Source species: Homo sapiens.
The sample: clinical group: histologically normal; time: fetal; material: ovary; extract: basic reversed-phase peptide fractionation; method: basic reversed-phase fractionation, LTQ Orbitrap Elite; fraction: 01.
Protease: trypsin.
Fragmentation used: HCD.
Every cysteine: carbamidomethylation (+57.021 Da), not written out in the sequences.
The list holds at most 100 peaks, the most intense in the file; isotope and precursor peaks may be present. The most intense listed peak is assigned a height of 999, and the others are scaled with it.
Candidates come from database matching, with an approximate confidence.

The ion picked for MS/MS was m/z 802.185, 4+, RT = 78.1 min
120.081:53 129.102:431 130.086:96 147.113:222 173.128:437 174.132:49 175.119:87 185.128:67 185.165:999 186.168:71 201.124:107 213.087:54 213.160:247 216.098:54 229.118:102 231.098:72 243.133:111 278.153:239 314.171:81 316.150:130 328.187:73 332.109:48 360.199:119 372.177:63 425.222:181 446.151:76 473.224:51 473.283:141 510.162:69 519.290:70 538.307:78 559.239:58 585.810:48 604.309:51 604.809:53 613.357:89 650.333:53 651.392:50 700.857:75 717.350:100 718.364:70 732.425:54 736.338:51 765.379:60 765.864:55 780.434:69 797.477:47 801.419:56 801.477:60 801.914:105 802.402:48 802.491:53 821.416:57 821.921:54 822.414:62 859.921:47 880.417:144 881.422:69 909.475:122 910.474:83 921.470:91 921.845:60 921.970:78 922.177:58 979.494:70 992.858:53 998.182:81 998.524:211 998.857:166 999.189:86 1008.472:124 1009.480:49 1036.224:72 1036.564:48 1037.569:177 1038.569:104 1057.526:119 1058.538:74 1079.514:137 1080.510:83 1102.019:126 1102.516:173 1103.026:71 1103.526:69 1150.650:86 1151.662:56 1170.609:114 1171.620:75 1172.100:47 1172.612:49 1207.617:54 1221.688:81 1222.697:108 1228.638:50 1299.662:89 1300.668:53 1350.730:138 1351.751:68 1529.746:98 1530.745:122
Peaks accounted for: y1 147.113 | y2 278.153 | y3 425.222 | y4 538.307 | y5 651.392 | y6 780.434 | y7 909.475 | y8 1037.569 | y8(2+) 519.290 | y9 1150.650 | y10 1221.688 | y11 1350.730 | y25(3+) 998.182 | b2 213.160 | b3 328.187 | y1-18 129.102 | y1-17 130.086 | a2 185.165 | IEA internal 314.171 | DDT internal 332.109 | EIE internal 372.177 | DDTN internal 446.151 | LETE internal 473.224 | immonium F 120.081 | a2 M+1 186.168 | y7 M+1 910.474 | y25(3+) M+1 998.524 | y25(3+) M+2 998.857 | y25(3+) M+3 999.189 | y8 M+1 1038.569 | y9 M+1 1151.662 | y10 M+1 1222.697
Call: VIDDTNITRLQLETEIEALKEELLFMK picked at isotope +1, probability 0.90
Modified residues: none; Elemental formula: C142H238N34O47S; Cleavages seen: 13 of 26; Protein: Keratin, type I cytoskeletal 18 (KRT18, P05783); Measured neutral mass: 3204.711 Da (M+1 peak)